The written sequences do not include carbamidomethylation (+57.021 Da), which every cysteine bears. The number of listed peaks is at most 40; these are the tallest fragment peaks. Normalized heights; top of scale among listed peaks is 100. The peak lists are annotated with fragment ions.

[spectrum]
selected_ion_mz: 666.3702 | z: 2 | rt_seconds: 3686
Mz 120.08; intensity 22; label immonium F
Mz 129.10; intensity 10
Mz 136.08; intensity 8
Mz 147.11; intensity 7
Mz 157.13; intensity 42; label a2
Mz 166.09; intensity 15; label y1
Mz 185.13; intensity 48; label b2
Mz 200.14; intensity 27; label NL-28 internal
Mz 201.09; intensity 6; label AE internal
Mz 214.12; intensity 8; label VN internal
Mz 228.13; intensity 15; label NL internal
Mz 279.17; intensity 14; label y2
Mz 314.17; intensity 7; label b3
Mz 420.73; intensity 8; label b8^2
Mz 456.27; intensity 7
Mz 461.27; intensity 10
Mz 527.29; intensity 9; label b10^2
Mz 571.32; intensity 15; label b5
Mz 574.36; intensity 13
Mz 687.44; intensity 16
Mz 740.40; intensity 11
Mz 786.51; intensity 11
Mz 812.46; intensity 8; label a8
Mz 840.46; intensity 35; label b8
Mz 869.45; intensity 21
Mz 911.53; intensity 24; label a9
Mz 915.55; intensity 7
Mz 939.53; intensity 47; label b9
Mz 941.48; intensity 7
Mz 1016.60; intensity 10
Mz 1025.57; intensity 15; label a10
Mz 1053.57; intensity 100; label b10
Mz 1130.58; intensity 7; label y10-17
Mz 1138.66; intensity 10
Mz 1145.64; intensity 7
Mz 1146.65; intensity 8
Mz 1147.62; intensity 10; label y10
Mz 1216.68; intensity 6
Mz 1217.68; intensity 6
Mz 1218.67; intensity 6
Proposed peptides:
1. LAETRPTAVNLF | 0.99
Modified residues: none | Molecular formula: C60H98N16O18 | Explained intensity: 73% | Bonds covered: 7 of 11 | Cleavage: one end was not made by the enzyme

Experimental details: Cleaved with trypsin. Note that the data were acquired on Orbitrap Exploris 480 with HCD fragmentation.